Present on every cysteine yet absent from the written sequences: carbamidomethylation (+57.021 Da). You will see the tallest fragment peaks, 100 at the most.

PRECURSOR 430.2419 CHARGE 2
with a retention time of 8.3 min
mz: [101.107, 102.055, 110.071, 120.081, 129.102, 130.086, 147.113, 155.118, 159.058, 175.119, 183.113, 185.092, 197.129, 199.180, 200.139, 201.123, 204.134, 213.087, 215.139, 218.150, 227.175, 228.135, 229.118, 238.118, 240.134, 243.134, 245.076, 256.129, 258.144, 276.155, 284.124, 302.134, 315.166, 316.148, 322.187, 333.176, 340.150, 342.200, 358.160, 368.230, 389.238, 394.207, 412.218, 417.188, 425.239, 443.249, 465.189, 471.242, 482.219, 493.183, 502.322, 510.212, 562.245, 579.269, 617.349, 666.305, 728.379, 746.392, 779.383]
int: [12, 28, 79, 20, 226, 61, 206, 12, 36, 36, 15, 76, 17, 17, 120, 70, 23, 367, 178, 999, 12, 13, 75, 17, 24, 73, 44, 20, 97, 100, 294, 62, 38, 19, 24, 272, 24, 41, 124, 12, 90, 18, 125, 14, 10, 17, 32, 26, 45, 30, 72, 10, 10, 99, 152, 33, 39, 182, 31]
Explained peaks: y1 +K at 147.11 | y2 +E at 276.16 | y3 +L at 389.24 | y4 +L at 502.32 | y5 +D at 617.35 | y6 +E at 746.39 | b2 +LE at 243.13 | b3 +D at 358.16 | b4 +L at 471.24 | y1-H2O at 129.10 | y1-NH3 at 130.09 | y2-H2O at 258.14 | y6-H2O at 728.38 | b3-H2O at 340.15 | a2 at 215.14 | a4 at 443.25 | DLL internal at 342.20 | imm K at 101.11 | imm E at 102.06
Peptide candidates: {"LEDLLEK": "75%", "LEDIIEK": "10%", "IEDLIEK": "10%"}
These differ only by I and L, which have the same mass.
Precursor neutral mass: 858.469 Da

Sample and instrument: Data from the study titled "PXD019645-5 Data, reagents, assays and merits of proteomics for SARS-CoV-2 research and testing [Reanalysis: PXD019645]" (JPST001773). Digestion enzyme: trypsin. Instrument used: Orbitrap Fusion Lumos.